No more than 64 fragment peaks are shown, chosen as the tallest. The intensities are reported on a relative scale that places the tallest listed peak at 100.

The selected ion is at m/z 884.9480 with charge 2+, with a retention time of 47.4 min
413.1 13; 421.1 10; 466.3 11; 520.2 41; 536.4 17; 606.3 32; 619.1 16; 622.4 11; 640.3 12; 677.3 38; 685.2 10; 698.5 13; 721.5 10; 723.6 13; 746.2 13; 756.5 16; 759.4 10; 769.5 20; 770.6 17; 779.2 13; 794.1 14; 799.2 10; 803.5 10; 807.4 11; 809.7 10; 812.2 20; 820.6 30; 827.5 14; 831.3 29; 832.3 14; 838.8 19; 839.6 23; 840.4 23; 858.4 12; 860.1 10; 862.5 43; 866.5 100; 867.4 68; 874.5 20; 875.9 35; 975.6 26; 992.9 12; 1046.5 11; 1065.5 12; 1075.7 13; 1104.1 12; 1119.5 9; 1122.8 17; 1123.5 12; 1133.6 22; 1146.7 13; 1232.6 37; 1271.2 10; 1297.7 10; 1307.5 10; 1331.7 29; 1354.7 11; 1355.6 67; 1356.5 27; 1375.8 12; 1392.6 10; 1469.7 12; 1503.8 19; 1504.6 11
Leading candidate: QHGDVVSAIK(+57.02)AGGDETK (confidence 90%)
PTMs: carbamidomethylation on K10
Chemical formula: C73H121N23O28
Theoretical neutral mass: 1767.8751 Da
Mass error: +3.6 ppm
Explained intensity: 30%
Bond coverage: 9 of 16
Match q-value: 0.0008
Residues the ladder does not order: Q1-D4, G12-D14, E15-K17
Assignments:
ion	m/z
y6	606.3
y7	677.3
y8	862.5
y9	975.6
y10	1046.5
y11	1133.6
y12	1232.6
y13	1331.7
b14	1392.6
b4-NH3	421.1
b5-NH3	520.2
b10-NH3	1075.7
b11-NH3	1146.7
y15 or b15-H2O	1503.8
prec-H2O^2	875.9

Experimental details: Species: Canis lupus familiaris. Experimental condition: strain: MDCK; material: extracellular vesicles from conditioned medium; medium: MEM with 5% exosome-depleted FBS; extract: ultracentrifugation pellet, tryptic digest. The digestion used trypsin. Mass spectrometer used: LTQ Orbitrap Elite. Fragment m/z values are accurate only to about 0.5.